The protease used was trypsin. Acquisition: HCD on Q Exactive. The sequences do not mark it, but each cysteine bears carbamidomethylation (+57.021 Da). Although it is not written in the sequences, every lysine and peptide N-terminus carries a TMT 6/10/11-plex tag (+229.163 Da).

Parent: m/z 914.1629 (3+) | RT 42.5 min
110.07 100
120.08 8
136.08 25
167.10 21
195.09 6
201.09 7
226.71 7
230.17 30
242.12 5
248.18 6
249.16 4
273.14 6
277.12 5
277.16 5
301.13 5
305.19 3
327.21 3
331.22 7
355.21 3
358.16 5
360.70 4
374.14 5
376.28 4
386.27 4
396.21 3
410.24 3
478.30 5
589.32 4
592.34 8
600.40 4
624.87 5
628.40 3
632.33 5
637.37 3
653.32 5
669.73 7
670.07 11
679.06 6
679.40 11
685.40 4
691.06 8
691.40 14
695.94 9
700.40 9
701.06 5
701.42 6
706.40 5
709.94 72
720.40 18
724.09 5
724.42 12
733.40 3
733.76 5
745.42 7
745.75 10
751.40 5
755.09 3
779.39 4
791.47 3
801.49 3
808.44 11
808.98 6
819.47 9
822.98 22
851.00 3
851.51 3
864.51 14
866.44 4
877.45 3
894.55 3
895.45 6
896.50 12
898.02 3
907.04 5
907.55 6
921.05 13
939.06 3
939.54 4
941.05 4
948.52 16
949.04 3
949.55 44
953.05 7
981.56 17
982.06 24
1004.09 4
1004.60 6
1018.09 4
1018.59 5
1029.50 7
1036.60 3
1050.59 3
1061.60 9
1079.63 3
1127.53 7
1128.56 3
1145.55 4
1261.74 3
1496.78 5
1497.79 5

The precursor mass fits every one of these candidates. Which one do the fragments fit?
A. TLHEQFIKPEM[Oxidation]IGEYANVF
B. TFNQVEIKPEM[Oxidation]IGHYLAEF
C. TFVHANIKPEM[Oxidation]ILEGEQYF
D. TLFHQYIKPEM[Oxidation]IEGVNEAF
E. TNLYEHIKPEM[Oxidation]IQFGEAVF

B
Matched b and y ions by option: 1 for A, 13 for B, 4 for C, 2 for D and 3 for E.

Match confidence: 0.99
Ions assigned:
110.07 → immonium H
120.08 → immonium F
136.08 → immonium Y
230.17 → whole tag
277.12 → y2-H2O
331.22 → b1
358.16 → internal GHY
374.14 → internal PEM[Oxidation]
478.30 → b2
592.34 → b3
600.40 → internal EIK
701.42 → b8-NH3 2+
709.94 → b8 2+
720.40 → b4
779.39 → y6
791.47 → a5
819.47 → b5
822.98 → b10 2+
896.50 → b11 2+
948.52 → b6
953.05 → b12 2+
981.56 → b13 2+
982.06 → b13 2+ 13C
1061.60 → b7